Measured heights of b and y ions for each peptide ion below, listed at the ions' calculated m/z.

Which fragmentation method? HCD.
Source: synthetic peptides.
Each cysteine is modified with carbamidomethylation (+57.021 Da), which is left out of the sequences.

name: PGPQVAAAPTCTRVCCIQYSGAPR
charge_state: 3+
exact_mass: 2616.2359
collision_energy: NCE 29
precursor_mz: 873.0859
mz: [1260.5989, 1232.0881, 1211.5295, 1183.5618, 1119.5325, 1069.9983, 1065.9977, 1034.4797, 998.9611, 963.4426, 914.9162, 891.4683, 864.3923, 784.3770, 778.3842, 692.3726, 650.3256, 621.3355, 550.2984, 479.2613, 380.1928, 272.1717, 252.1343, 175.1190, 155.0815]
rel: [62, 21, 22, 81, 404, 1000, 17, 466, 331, 471, 17, 34, 46, 38, 34, 49, 22, 50, 77, 169, 263, 22, 13, 19, 62]
annotation: ["y23 2+", "y22 2+", "y10", "y21 2+", "y20 2+", "y19 2+", "b19 2+", "y18 2+", "y17 2+", "y16 2+", "y15 2+", "y8", "y14 2+", "y13 2+", "y7", "b8", "y6", "b7", "b6", "b5", "b4", "y2", "b3", "y1", "b2"]

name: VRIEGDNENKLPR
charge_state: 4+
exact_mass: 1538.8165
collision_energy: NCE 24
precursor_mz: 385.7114
mz: [1027.4803, 913.4374, 870.4792, 784.3948, 756.4363, 670.3519, 642.8307, 634.8333, 627.3937, 586.2888, 578.2913, 555.3250, 521.7675, 513.3508, 498.3035, 493.2567, 480.9233, 435.7432, 428.8896, 392.7010, 385.8633, 385.2558, 378.7218, 369.2609, 348.1807, 335.6796, 329.1736, 314.2005, 278.1661, 272.1717, 257.1790, 256.1768, 249.6554, 193.1315, 185.1341, 175.1190, 136.5895, 128.5920]
rel: [17, 15, 9, 27, 23, 49, 47, 6, 115, 163, 87, 66, 1000, 88, 113, 168, 699, 341, 16, 6, 9, 743, 39, 255, 5, 20, 4, 96, 11, 585, 66, 494, 97, 7, 8, 102, 11, 16]
annotation: ["b9", "b8", "y7", "b7", "y6", "b6", "y11 2+", "b11 2+", "y5", "y10 2+", "b10 2+", "b5", "y9 2+", "y4", "b4", "y8 2+", "y12 3+", "y7 2+", "y11 3+", "b7 2+", "b10 3+", "y3", "y6 2+", "b3", "y9 3+", "b6 2+", "y8 3+", "y5 2+", "b5 2+", "y2", "y4 2+", "b2", "b4 2+", "y3 2+", "b3 2+", "y1", "y2 2+", "b2 2+"]

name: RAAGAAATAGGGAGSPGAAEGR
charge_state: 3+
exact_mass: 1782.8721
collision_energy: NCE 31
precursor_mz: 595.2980
mz: [1127.5552, 1114.5236, 1043.4865, 1040.5232, 986.4650, 983.5017, 929.4435, 912.4646, 872.4221, 855.4431, 801.3849, 798.4217, 744.3635, 741.4002, 670.3631, 657.3315, 569.3154, 564.2812, 560.2787, 520.7653, 503.2572, 498.2783, 493.7361, 492.2545, 465.2254, 456.7359, 432.2201, 428.2252, 427.2412, 399.7145, 372.6854, 371.2037, 361.1830, 335.6852, 329.1694, 285.1613, 232.1404, 175.1190]
rel: [116, 25, 167, 49, 88, 55, 111, 140, 97, 113, 584, 152, 187, 174, 216, 1000, 234, 38, 133, 52, 56, 112, 13, 89, 15, 393, 75, 212, 60, 204, 41, 75, 33, 132, 445, 35, 84, 16]
annotation: ["b15", "y14", "y13", "b14", "y12", "b13", "y11", "b12", "y10", "b11", "y9", "b10", "y8", "b9", "b8", "y7", "b7", "b15 2+", "y6", "b14 2+", "y5", "b6", "y12 2+", "b13 2+", "y11 2+", "b12 2+", "y4", "b11 2+", "b5", "b10 2+", "y8 2+", "b9 2+", "y3", "b8 2+", "y7 2+", "b7 2+", "y2", "y1"]

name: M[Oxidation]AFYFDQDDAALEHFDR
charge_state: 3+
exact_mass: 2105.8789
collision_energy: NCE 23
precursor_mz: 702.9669
mz: [1149.4193, 1073.5011, 980.4290, 958.4741, 944.9105, 887.4370, 871.3763, 816.3999, 791.3069, 789.8446, 716.3104, 703.3158, 676.2800, 658.7969, 574.2732, 537.2542, 529.2115, 479.7407, 444.2221, 437.2143, 366.1482, 287.6403, 219.0798, 175.1190]
rel: [19, 20, 162, 24, 901, 53, 1000, 59, 14, 825, 362, 919, 62, 107, 69, 23, 73, 18, 17, 24, 359, 17, 353, 42]
annotation: ["b9", "y9", "y16 2+", "y8", "y15 2+", "y7", "y14 2+", "y6", "b6", "y13 2+", "y12 2+", "y5", "b5", "y11 2+", "y4", "y9 2+", "b4", "y8 2+", "y7 2+", "y3", "b3", "y4 2+", "b2", "y1"]

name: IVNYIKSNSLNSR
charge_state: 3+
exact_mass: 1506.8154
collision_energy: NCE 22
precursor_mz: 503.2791
mz: [1019.5520, 1018.5640, 932.5200, 905.4799, 777.3849, 697.8730, 690.3529, 667.3591, 648.3387, 623.8431, 603.3501, 591.3173, 576.3100, 566.8217, 510.2797, 509.7856, 490.2660, 489.2780, 466.7636, 453.2436, 389.1961, 376.1939, 345.6801, 327.2027, 288.6586, 262.1510, 245.1426, 213.1598, 175.1190]
rel: [5, 5, 1, 17, 24, 167, 8, 1, 1000, 14, 3, 118, 10, 1, 46, 101, 14, 13, 2, 36, 2, 29, 1, 39, 2, 4, 2, 250, 2]
annotation: ["b9", "y9", "b8", "y8", "y7", "y12 2+", "y6", "b12 2+", "y11 2+", "b11 2+", "b5", "y10 2+", "y5", "b10 2+", "b9 2+", "y9 2+", "b4", "y4", "b8 2+", "y8 2+", "y7 2+", "y3", "y6 2+", "b3", "y5 2+", "y2", "y4 2+", "b2", "y1"]

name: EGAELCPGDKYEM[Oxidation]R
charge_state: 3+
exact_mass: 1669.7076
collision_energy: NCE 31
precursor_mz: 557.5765
mz: [1171.4871, 1011.4564, 914.4036, 857.3822, 771.3398, 742.8290, 742.3552, 707.3105, 642.7892, 614.2603, 586.2472, 506.2318, 500.2351, 457.7055, 451.1969, 429.1947, 387.1510, 371.6812, 322.1544, 258.1085, 187.0713, 175.1190]
rel: [8, 215, 42, 16, 56, 61, 53, 141, 368, 60, 672, 1000, 4, 64, 21, 14, 6, 15, 59, 39, 51, 29]
annotation: ["y9", "y8", "y7", "y6", "y13 2+", "y12 2+", "y5", "y11 2+", "y10 2+", "y4", "y9 2+", "y8 2+", "b5", "y7 2+", "y3", "y6 2+", "b4", "y5 2+", "y2", "b3", "b2", "y1"]

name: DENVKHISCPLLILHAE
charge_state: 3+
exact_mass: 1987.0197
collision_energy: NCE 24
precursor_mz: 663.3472
mz: [1152.6082, 1083.4888, 1065.5762, 923.4581, 920.9905, 905.5455, 885.4720, 872.4824, 836.4261, 816.9425, 815.4609, 808.4927, 765.9267, 760.4005, 723.3420, 703.8585, 701.8792, 695.4086, 647.3165, 590.7744, 582.3246, 576.8077, 542.2480, 533.2917, 469.2405, 462.2327, 458.1881, 453.2764, 418.7167, 362.1747, 359.1198, 356.1565, 245.0768, 219.0975, 148.0604]
rel: [96, 225, 95, 121, 66, 934, 124, 223, 187, 249, 152, 171, 307, 398, 142, 536, 123, 649, 693, 161, 624, 69, 1000, 251, 278, 321, 137, 949, 120, 34, 223, 327, 313, 242, 195]
annotation: ["y10", "b9", "y9", "b8", "b16 2+", "y8", "b15 2+", "y15 2+", "b7", "b14 2+", "y14 2+", "y7", "y13 2+", "b13 2+", "b6", "b12 2+", "y12 2+", "y6", "b11 2+", "b10 2+", "y5", "y10 2+", "b9 2+", "y9 2+", "y4", "b8 2+", "b4", "y8 2+", "b7 2+", "b6 2+", "b3", "y3", "b2", "y2", "y1"]

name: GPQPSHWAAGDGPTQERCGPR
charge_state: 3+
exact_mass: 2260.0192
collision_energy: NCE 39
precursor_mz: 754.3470
mz: [1157.5480, 1104.4857, 989.9505, 941.4241, 897.9081, 829.3786, 736.3390, 700.8204, 665.3019, 645.3250, 604.2838, 579.2776, 550.7669, 489.2238, 380.1928, 329.1932, 323.1661, 283.1401, 272.1717, 175.1190, 155.0815]
rel: [97, 22, 198, 58, 72, 261, 228, 93, 38, 39, 29, 1000, 26, 74, 19, 52, 51, 81, 57, 70, 230]
annotation: ["y10", "b11", "y18 2+", "y17 2+", "y16 2+", "y15 2+", "y14 2+", "y13 2+", "y12 2+", "y5", "b6", "y10 2+", "y9 2+", "y4", "b4", "y3", "y5 2+", "b3", "y2", "y1", "b2"]

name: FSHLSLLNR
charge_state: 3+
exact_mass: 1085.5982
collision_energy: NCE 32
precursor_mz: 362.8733
mz: [715.4461, 602.3621, 572.2827, 515.3300, 485.2507, 470.2722, 426.7561, 402.2459, 372.1666, 289.1619, 286.6450, 201.6266, 175.1190]
rel: [604, 589, 154, 265, 115, 54, 120, 1000, 403, 792, 34, 28, 471]
annotation: ["y6", "y5", "b5", "y4", "b4", "y8 2+", "y7 2+", "y3", "b3", "y2", "b5 2+", "y3 2+", "y1"]

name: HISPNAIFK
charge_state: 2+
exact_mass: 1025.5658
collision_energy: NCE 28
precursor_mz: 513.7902
mz: [889.5142, 880.4676, 776.4301, 733.3992, 689.3981, 620.3151, 549.2780, 478.3024, 440.7374, 435.2350, 407.2653, 388.7187, 367.2032, 345.2027, 338.1823, 310.6612, 294.1812, 275.1426, 251.1503, 147.1128]
rel: [281, 83, 1000, 277, 154, 299, 69, 28, 3, 5, 54, 3, 25, 6, 95, 97, 398, 23, 687, 181]
annotation: ["y8", "b8", "y7", "b7", "y6", "b6", "b5", "y4", "b8 2+", "b4", "y3", "y7 2+", "b7 2+", "y6 2+", "b3", "b6 2+", "y2", "b5 2+", "b2", "y1"]

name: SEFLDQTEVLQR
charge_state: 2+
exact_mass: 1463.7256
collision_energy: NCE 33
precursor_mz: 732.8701
mz: [1248.6583, 1101.5898, 988.5058, 873.4789, 745.4203, 644.3726, 592.2613, 515.3300, 477.2344, 416.2616, 364.1503, 303.1775, 217.0819, 175.1190]
rel: [161, 372, 937, 385, 487, 275, 35, 208, 94, 260, 607, 178, 1000, 365]
annotation: ["y10", "y9", "y8", "y7", "y6", "y5", "b5", "y4", "b4", "y3", "b3", "y2", "b2", "y1"]

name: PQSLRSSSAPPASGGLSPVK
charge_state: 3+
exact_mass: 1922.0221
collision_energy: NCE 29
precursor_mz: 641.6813
mz: [1179.6117, 1009.5677, 914.4690, 912.5149, 888.9656, 849.4626, 843.4319, 815.4622, 805.9467, 790.9050, 756.3999, 749.4046, 747.3890, 744.4250, 690.8469, 671.3541, 657.3930, 633.8255, 600.3715, 590.3094, 582.3358, 554.7909, 540.8060, 506.2645, 505.2875, 457.7382, 456.7611, 430.2660, 426.2347, 422.2196, 378.7036, 343.2340, 313.1506, 246.1812, 226.1186, 147.1128]
rel: [10, 111, 852, 508, 10, 157, 46, 126, 16, 16, 7, 14, 10, 149, 14, 6, 68, 32, 24, 42, 8, 28, 13, 291, 1000, 195, 96, 30, 14, 42, 19, 75, 8, 7, 73, 51]
annotation: ["b12", "y11", "b9", "y10", "b19 2+", "y18 2+", "b8", "y9", "y17 2+", "b17 2+", "b7", "y16 2+", "b16 2+", "y8", "b15 2+", "y15 2+", "y7", "b13 2+", "y6", "b12 2+", "b5", "b11 2+", "y12 2+", "b10 2+", "y11 2+", "b9 2+", "y10 2+", "y4", "b4", "b8 2+", "b7 2+", "y3", "b3", "y2", "b2", "y1"]

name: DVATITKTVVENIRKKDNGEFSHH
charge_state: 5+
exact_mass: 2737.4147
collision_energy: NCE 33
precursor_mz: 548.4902
mz: [1005.5112, 954.9874, 905.4532, 855.9189, 827.3431, 818.4347, 784.7521, 747.0574, 734.3762, 713.3749, 713.3002, 677.8342, 670.6766, 656.2787, 636.9940, 603.9712, 601.3192, 599.6913, 570.9484, 527.2361, 500.2715, 414.1752, 380.1677, 357.1537, 328.6430, 293.1357, 286.1397, 264.1217, 215.1026, 156.0768]
rel: [63, 24, 49, 35, 15, 9, 70, 129, 11, 33, 102, 6, 123, 12, 44, 71, 5, 16, 15, 81, 8, 9, 46, 19, 3, 40, 44, 13, 427, 1000]
annotation: ["y17 2+", "y16 2+", "y15 2+", "y14 2+", "y7", "y21 3+", "y20 3+", "y19 3+", "y12 2+", "y18 3+", "y6", "y11 2+", "y17 3+", "y5", "y16 3+", "y15 3+", "b6", "b16 3+", "y14 3+", "y4", "b5", "y7 2+", "y3", "y6 2+", "y5 2+", "y2", "b3", "y4 2+", "b2", "y1"]

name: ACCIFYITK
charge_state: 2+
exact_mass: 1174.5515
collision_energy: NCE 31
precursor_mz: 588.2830
mz: [944.4910, 784.4603, 671.3763, 552.7645, 524.3079, 392.1057, 361.2445, 248.1605, 232.0750, 147.1128]
rel: [1000, 290, 431, 269, 135, 140, 136, 288, 494, 443]
annotation: ["y7", "y6", "y5", "y8 2+", "y4", "b3", "y3", "y2", "b2", "y1"]